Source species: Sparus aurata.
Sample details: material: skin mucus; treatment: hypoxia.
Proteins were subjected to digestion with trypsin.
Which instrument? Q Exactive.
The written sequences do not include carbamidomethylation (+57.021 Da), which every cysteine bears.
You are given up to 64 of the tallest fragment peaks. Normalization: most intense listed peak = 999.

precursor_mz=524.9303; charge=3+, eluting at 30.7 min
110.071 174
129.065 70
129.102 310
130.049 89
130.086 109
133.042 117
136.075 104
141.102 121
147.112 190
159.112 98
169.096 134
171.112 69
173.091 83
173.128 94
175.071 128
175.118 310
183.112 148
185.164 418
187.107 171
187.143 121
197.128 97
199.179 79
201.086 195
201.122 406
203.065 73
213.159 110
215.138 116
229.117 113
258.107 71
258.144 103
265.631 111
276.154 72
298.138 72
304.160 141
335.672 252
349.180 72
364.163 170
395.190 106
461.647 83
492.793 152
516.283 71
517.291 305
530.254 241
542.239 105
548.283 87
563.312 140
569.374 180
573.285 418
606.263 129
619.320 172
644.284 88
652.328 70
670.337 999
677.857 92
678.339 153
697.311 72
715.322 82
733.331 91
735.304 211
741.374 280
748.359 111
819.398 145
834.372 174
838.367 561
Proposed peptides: {"VSSTAESAVAPPAEEK": "90%"}
Elemental formula: C66H109N17O27
Explained intensity: 34%
Cleavages seen: 7 of 15
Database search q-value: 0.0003
Protein: Putative zinc finger protein 66 (znf576.2, A0A671XIS4)
Taxon: Sparus aurata
Measured neutral mass: 1571.769 Da
Stretches of unproven order: V1-S2, S3-A8, P12-E14
What each peak is: [(129.10, "y1-H2O"), (130.09, "y1-NH3"), (147.11, "y1"), (159.11, "a2"), (169.10, "b2-H2O"), (187.11, "b2"), (258.14, "y2-H2O"), (276.15, "y2"), (298.14, "PAE internal"), (335.67, "y6^2"), (395.19, "PPAE internal"), (573.29, "y5"), (644.28, "b7-H2O"), (652.33, "y6-H2O"), (670.34, "y6"), (715.32, "b8-H2O"), (733.33, "b8"), (741.37, "y7")]